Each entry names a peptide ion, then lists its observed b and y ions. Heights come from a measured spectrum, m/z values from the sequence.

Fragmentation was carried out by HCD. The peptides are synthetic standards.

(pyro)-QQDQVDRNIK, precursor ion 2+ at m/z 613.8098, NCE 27
mass_to_charge: 147.113 rel_int: 59 id: y1
mass_to_charge: 240.098 rel_int: 20 id: b2
mass_to_charge: 260.197 rel_int: 16 id: y2
mass_to_charge: 355.125 rel_int: 17 id: b3
mass_to_charge: 374.240 rel_int: 5 id: y3
mass_to_charge: 436.751 rel_int: 100 id: y7++
mass_to_charge: 483.183 rel_int: 38 id: b4
mass_to_charge: 484.215 rel_int: 9 id: b8++
mass_to_charge: 494.265 rel_int: 23 id: y8++
mass_to_charge: 530.341 rel_int: 61 id: y4
mass_to_charge: 540.757 rel_int: 15 id: b9++
mass_to_charge: 558.294 rel_int: 4 id: y9++
mass_to_charge: 582.252 rel_int: 24 id: b5
mass_to_charge: 645.368 rel_int: 34 id: y5
mass_to_charge: 697.279 rel_int: 7 id: b6
mass_to_charge: 744.436 rel_int: 18 id: y6
mass_to_charge: 853.380 rel_int: 14 id: b7
mass_to_charge: 872.495 rel_int: 4 id: y7
mass_to_charge: 967.423 rel_int: 71 id: b8
mass_to_charge: 987.522 rel_int: 5 id: y8
mass_to_charge: 1080.507 rel_int: 76 id: b9

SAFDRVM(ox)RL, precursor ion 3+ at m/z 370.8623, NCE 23
mass_to_charge: 159.076 rel_int: 10 id: b2
mass_to_charge: 345.708 rel_int: 3 id: y5++
mass_to_charge: 403.221 rel_int: 10 id: y6++
mass_to_charge: 476.755 rel_int: 100 id: y7++
mass_to_charge: 512.274 rel_int: 22 id: y8++

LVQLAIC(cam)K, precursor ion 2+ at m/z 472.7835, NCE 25
mass_to_charge: 147.113 rel_int: 4 id: y1
mass_to_charge: 213.160 rel_int: 40 id: b2
mass_to_charge: 246.136 rel_int: 2 id: y4++
mass_to_charge: 307.143 rel_int: 19 id: y2
mass_to_charge: 341.218 rel_int: 20 id: b3
mass_to_charge: 366.707 rel_int: 17 id: y6++
mass_to_charge: 416.241 rel_int: 7 id: y7++
mass_to_charge: 420.228 rel_int: 13 id: y3
mass_to_charge: 454.302 rel_int: 3 id: b4
mass_to_charge: 491.265 rel_int: 26 id: y4
mass_to_charge: 525.340 rel_int: 3 id: b5
mass_to_charge: 604.349 rel_int: 40 id: y5
mass_to_charge: 732.407 rel_int: 100 id: y6
mass_to_charge: 831.476 rel_int: 13 id: y7

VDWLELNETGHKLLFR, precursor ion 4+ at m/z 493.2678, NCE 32
mass_to_charge: 175.119 rel_int: 39 id: y1
mass_to_charge: 215.103 rel_int: 37 id: b2
mass_to_charge: 322.187 rel_int: 42 id: y2
mass_to_charge: 401.182 rel_int: 61 id: b3
mass_to_charge: 435.271 rel_int: 50 id: y3
mass_to_charge: 514.266 rel_int: 31 id: b4
mass_to_charge: 548.355 rel_int: 63 id: y4
mass_to_charge: 607.836 rel_int: 75 id: y10++
mass_to_charge: 643.309 rel_int: 32 id: b5
mass_to_charge: 664.378 rel_int: 100 id: y11++
mass_to_charge: 728.899 rel_int: 67 id: y12++
mass_to_charge: 785.441 rel_int: 76 id: y13++
mass_to_charge: 1214.664 rel_int: 7 id: y10

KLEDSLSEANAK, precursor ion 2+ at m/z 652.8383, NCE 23
mass_to_charge: 147.113 rel_int: 15 id: y1
mass_to_charge: 218.150 rel_int: 17 id: y2
mass_to_charge: 242.186 rel_int: 29 id: b2
mass_to_charge: 332.193 rel_int: 12 id: y3
mass_to_charge: 371.229 rel_int: 20 id: b3
mass_to_charge: 403.230 rel_int: 29 id: y4
mass_to_charge: 486.256 rel_int: 63 id: b4
mass_to_charge: 532.273 rel_int: 10 id: y5
mass_to_charge: 544.267 rel_int: 7 id: b10++
mass_to_charge: 573.288 rel_int: 7 id: b5
mass_to_charge: 579.786 rel_int: 12 id: b11++
mass_to_charge: 588.791 rel_int: 7 id: y11++
mass_to_charge: 619.305 rel_int: 37 id: y6
mass_to_charge: 686.372 rel_int: 20 id: b6
mass_to_charge: 732.389 rel_int: 15 id: y7
mass_to_charge: 773.404 rel_int: 5 id: b7
mass_to_charge: 819.421 rel_int: 68 id: y8
mass_to_charge: 902.447 rel_int: 27 id: b8
mass_to_charge: 934.448 rel_int: 41 id: y9
mass_to_charge: 973.484 rel_int: 12 id: b9
mass_to_charge: 1063.490 rel_int: 100 id: y10
mass_to_charge: 1087.527 rel_int: 17 id: b10
mass_to_charge: 1158.564 rel_int: 22 id: b11
mass_to_charge: 1176.574 rel_int: 88 id: y11

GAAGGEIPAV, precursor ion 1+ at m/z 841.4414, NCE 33
mass_to_charge: 129.066 rel_int: 3 id: b2
mass_to_charge: 189.123 rel_int: 8 id: y2
mass_to_charge: 200.103 rel_int: 9 id: b3
mass_to_charge: 257.124 rel_int: 17 id: b4
mass_to_charge: 286.176 rel_int: 100 id: y3
mass_to_charge: 314.146 rel_int: 15 id: b5
mass_to_charge: 399.260 rel_int: 17 id: y4
mass_to_charge: 443.188 rel_int: 84 id: b6
mass_to_charge: 556.273 rel_int: 23 id: b7
mass_to_charge: 653.325 rel_int: 2 id: b8
mass_to_charge: 724.362 rel_int: 2 id: b9